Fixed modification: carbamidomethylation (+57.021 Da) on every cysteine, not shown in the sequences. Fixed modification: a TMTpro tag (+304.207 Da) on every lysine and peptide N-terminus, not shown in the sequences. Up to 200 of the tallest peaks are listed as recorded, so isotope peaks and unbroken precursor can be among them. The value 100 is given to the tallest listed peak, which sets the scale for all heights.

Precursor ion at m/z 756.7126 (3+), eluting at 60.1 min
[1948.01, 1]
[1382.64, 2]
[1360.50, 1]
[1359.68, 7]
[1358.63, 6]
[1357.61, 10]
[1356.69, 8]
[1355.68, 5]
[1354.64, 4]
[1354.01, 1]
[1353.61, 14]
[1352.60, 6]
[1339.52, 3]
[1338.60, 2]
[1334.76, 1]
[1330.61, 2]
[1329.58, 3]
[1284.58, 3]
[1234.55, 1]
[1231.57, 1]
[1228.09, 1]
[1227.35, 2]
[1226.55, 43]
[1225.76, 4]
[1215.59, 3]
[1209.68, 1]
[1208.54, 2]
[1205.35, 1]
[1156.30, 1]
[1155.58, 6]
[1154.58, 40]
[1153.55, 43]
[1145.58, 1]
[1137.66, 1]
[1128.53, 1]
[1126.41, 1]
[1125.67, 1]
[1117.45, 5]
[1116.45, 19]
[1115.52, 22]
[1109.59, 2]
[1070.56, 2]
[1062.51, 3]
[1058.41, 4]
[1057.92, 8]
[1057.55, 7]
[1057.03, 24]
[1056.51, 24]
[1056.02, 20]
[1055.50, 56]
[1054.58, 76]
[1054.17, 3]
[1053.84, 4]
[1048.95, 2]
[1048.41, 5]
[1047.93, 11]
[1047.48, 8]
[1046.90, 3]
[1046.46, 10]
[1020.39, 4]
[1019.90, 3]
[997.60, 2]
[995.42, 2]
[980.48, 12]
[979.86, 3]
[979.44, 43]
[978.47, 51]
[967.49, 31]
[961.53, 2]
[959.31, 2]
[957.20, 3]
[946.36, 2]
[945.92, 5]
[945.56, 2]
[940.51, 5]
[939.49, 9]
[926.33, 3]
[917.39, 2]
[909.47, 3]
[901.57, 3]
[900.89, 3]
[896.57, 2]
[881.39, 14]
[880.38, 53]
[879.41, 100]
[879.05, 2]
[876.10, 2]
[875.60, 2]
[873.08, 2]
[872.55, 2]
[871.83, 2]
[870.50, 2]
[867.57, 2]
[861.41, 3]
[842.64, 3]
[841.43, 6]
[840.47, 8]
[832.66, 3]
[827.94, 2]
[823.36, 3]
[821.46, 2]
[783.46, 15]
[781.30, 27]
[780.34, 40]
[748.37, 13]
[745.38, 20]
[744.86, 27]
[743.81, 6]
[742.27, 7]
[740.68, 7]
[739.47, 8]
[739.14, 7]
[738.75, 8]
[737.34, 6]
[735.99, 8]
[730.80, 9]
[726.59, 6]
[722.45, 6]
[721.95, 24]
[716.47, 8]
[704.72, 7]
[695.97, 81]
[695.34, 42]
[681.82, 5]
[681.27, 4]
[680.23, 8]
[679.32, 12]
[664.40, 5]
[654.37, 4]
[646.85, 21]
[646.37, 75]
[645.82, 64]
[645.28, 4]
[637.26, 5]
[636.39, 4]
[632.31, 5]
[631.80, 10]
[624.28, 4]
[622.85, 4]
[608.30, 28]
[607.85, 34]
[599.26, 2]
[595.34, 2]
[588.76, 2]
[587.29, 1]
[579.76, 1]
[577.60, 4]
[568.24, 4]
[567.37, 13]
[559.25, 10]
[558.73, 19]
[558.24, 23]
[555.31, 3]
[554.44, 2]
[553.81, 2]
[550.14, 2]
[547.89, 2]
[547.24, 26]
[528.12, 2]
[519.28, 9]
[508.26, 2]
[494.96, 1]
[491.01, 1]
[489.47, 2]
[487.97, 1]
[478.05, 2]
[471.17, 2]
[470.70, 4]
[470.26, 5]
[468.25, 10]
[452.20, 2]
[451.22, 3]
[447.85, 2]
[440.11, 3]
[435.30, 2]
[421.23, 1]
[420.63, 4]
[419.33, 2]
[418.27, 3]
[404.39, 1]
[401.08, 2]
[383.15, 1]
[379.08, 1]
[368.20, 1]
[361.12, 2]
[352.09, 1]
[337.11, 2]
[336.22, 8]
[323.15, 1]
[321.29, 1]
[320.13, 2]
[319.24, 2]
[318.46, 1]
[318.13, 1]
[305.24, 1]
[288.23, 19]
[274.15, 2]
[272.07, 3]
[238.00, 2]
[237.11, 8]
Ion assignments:
y4+: 418.27
y5+ +T: 519.28
y6+ +C: 679.32
y7+ +T: 780.34
y8+ +V: 879.41
y9+ +V: 978.47
y10+ +H: 1115.52
y10++: 558.24
y11++ +V: 607.85
y12+ +D: 1329.58
y17++: 900.89
b1+ +Y: 468.25
b2+ +V: 567.37
b3+ +S: 654.37
b4+ +E: 783.46
b5+ +G: 840.47
b6+ +V: 939.49
b7+ +D: 1054.58
b8+ +V: 1153.55
b9++ +H: 645.82
b10++ +V: 695.34
b11++ +V: 744.86
b13++ +TC: 875.60
b17++: 1047.93
y8-H2O+: 861.41
b3-H2O+: 636.39
b11-H2O++: 735.99
b2+ isotope: 568.24
y8+ isotope: 880.38
b6+ isotope: 940.51
b7+ isotope: 1055.50
y10+ isotope: 1116.45
b8+ isotope: 1154.58
y12+ isotope: 1330.61
Sequence: YVSEGVDVHVVTCTGGER
ID confidence: high
Other contenders: none found
Elemental formula: C90[13C]7H155N25[15N]2O33S | Mass error: -0.8 ppm | Cleavages seen: 15 of 17 | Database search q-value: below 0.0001 | From protein: Mycothiol S-conjugate amidase (mca, A0A291QET8) | Observed mass: 2267.116 Da

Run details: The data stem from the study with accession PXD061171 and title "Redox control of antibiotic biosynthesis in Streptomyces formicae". Sample species: Streptomyces formicae. Sample details: material: whole-cell biomass; medium: SFM agar; time: 5 days growth. The digestion used trypsin. Precursors were fragmented using CID; instrument: Orbitrap Eclipse. Fragments were measured at unit resolution, so match them within 0.5 m/z.